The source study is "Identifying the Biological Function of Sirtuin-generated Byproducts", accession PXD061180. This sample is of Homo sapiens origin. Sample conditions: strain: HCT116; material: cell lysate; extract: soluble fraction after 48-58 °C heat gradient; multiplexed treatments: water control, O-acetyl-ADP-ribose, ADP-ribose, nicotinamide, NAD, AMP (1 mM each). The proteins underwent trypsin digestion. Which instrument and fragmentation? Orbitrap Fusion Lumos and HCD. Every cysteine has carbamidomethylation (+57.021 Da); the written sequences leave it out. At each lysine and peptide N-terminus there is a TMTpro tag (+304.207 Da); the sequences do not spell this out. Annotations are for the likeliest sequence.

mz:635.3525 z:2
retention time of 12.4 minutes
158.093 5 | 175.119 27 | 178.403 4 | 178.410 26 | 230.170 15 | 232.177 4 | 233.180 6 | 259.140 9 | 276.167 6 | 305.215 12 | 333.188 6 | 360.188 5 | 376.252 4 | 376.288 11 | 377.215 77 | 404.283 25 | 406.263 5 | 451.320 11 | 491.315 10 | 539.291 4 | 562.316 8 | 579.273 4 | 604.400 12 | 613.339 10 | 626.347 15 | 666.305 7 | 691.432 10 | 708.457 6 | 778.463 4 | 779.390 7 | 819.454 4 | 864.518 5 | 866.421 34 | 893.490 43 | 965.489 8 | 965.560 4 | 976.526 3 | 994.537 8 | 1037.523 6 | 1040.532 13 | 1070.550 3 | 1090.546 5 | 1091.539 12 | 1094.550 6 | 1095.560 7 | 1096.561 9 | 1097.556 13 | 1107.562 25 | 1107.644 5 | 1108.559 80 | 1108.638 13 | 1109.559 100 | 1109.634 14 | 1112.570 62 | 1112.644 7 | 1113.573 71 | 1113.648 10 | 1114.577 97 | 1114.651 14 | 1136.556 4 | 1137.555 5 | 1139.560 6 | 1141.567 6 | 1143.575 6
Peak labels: y1 +R = 175.119, y2 +T = 276.167, y3 +T = 377.215, y5 +SD = 579.273, y6 +S = 666.305, y7 +L = 779.390, y8 +S = 866.421, b1 +V = 404.283, b2 +S = 491.315, b3 +L = 604.400, b4 +S = 691.432, b5 +S = 778.463, b6 +D = 893.490, b7 +T = 994.537, y1-NH3 = 158.093, y2-NH3 = 259.140, y3-NH3 = 360.188, b7-H2O = 976.526, a1 = 376.288, precursor-H2O²⁺ = 626.347, intact tag = 305.215
Candidate peptides:
1) VSLSSDTTR	99%
Intensity explained: 32%; Backbone bonds with an ion: 8 of 8; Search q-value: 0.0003; Protein: RAD51-associated protein 1 (RAD51AP1, Q96B01); Location: 279-287; Protein's organism: Homo sapiens; Neutral mass: 1268.690 Da